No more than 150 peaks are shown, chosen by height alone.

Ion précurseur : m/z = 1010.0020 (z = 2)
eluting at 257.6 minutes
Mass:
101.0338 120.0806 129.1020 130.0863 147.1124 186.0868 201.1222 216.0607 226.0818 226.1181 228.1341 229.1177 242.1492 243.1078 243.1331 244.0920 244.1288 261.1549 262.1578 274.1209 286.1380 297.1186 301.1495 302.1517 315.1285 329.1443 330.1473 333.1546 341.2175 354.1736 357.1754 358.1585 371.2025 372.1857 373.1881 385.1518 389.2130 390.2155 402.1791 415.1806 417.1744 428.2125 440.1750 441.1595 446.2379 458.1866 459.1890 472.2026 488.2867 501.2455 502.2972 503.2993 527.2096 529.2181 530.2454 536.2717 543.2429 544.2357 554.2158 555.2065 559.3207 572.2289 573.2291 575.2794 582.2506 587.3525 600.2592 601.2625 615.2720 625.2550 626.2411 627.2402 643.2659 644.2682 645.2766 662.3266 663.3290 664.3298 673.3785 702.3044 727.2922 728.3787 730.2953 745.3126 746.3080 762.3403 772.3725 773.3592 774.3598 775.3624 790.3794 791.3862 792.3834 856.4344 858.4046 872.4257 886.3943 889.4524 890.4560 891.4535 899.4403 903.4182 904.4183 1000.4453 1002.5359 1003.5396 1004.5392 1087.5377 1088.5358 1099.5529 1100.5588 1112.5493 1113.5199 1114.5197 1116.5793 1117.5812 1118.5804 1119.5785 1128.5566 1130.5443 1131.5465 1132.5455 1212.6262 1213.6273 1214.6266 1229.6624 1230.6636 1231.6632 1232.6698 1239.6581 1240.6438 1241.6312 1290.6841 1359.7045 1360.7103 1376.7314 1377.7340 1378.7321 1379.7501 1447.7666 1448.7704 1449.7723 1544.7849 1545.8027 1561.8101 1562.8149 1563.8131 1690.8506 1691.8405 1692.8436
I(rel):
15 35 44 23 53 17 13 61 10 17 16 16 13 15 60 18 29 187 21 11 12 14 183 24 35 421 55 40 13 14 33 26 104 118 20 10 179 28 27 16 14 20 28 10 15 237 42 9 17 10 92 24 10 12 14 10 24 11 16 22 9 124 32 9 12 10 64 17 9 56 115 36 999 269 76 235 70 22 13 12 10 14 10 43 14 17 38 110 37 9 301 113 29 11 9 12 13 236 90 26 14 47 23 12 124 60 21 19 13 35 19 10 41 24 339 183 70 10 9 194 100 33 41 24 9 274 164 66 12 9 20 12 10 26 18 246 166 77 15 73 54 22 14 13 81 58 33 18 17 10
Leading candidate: (carb)-GDLENAFLNLVQC(cam)IQNK 99%
Precursor error: +0.2 ppm
Intensity explained: 93%
Backbone bonds with an ion: 16 of 16
Precursor neutral mass: 2017.989 Da
Peak identities: 643.27 b6; 329.14 b3; 1116.58 y9; 790.38 y6; 1229.66 y10; 644.27 b6 13C; 1376.73 y11; 458.19 b4; 889.45 y7; 662.33 y5; 1130.54 b10; 261.15 y2; 301.15 a3; 1117.58 y9 13C; 389.21 y3; 1377.73 y11 13C; 1230.66 y10 13C; 572.23 b5; 1002.54 y8; 372.19 y3-NH3; 626.24 b6-NH3; 791.39 y6 13C; 773.36 y6-NH3; 371.20 y3-H2O; 1131.55 b10 13C; 502.30 y4; 890.46 y7 13C; 1561.81 y13; 1378.73 y11 13C2; 645.28 b6 13C2; 1447.77 y12; 663.33 y5 13C; 1118.58 y9 13C2; 1231.66 y10 13C2; 216.06 b2; 243.13 internal LE; 1003.54 y8 13C; 1562.81 y13 13C; 625.26 b6-H2O; 330.15 b3 13C; 1448.77 y12 13C; 147.11 y1; 903.42 b8; 129.10 y1-H2O; 459.19 b4 13C; 1212.63 y10-NH3; 1113.52 b10-NH3; 333.15 internal NAF; 774.36 y6-NH3 13C; 627.24 b6-NH3 13C; 1099.55 y9-NH3; 120.08 imm F; 315.13 internal ENA; 1132.55 b10 13C2; 357.18 internal LEN; 1563.81 y13 13C2; 573.23 b5 13C; 792.38 y6 13C2; 244.13 y2-NH3; 440.18 b4-H2O; 390.22 y3 13C; 402.18 internal QC(cam)I; 891.45 y7 13C2; 1359.70 y11-NH3; 358.16 internal DLE; 1114.52 b10-NH3 13C; 1213.63 y10-NH3 13C; 302.15 a3 13C; 503.30 y4 13C; 904.42 b8 13C; 130.09 y1-NH3; 555.21 b5-NH3; 664.33 y5 13C2; 1449.77 y12 13C2; 262.16 y2 13C; 1004.54 y8 13C2; 428.21 internal LENA; 373.19 y3-NH3 13C; 1100.56 y9-NH3 13C; 1690.85 y14; 244.09 internal EN; 1360.71 y11-NH3 13C; 1691.84 y14 13C; 186.09 internal NA; 488.29 internal FLNL; 554.22 b5-H2O; 228.13 internal LN; 229.12 internal DL; 243.11 internal QN; 446.24 internal NAFL; 101.03 b1; 297.12 internal ENA-H2O; 1544.78 y13-NH3; 201.12 internal DL-CO; 341.22 internal LNL; 886.39 b8-NH3; 242.15 internal IQ; 1232.67 y10 13C3; 872.43 y7-NH3; 274.12 internal C(cam)I; 544.24 a5; 226.08 internal EN-H2O; 1692.84 y14 13C2; 1119.58 y9 13C3; 501.25 internal LVQC(cam); 615.27 a6; 472.20 internal DLEN; 775.36 y6-NH3 13C2; 1214.63 y10-NH3 13C2

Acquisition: This one is from Homo sapiens. The sample: material: primary fallopian tube epithelial cells. Protease for the digest: trypsin. Precursor fragmentation: HCD.